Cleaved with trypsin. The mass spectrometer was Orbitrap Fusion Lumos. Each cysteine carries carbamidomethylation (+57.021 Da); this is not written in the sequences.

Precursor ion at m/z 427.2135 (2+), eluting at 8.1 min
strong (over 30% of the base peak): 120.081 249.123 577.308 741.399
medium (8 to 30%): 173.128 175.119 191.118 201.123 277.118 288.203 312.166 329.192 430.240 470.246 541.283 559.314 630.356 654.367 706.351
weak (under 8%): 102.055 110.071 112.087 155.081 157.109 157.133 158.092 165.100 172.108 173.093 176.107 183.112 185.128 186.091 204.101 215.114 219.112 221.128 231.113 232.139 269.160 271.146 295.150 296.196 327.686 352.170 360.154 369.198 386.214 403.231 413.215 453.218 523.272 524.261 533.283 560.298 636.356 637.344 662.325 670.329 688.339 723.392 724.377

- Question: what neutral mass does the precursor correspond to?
  Computed: 852.412 Da. Method: (m/z − 1.00728) × 2.

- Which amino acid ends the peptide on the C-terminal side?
  Arginine (R).

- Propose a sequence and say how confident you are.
  FEFTPGR, probability 0.99

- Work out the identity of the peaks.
  175.12 -> y1; 232.14 -> y2; 329.19 -> y3; 430.24 -> y4; 577.31 -> y5; 706.35 -> y6; 277.12 -> b2; 157.11 -> y1-H2O; 158.09 -> y1-NH3; 215.11 -> y2-NH3; 312.17 -> y3-NH3; 413.22 -> y4-NH3; 688.34 -> y6-H2O; 249.12 -> a2; 155.08 -> internal-PG; 102.06 -> immonium E; 112.09 -> immonium R-NH3; 120.08 -> immonium F

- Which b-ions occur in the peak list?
  b2.

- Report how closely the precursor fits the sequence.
  A theoretical m/z of 427.2138 puts the error at -0.7 ppm.

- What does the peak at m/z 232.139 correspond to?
  At m/z 232.139 the ion is y2, which denotes the last 2 residues (GR), charge 1+.

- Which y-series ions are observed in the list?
  y1, y2, y3, y4, y5 and y6.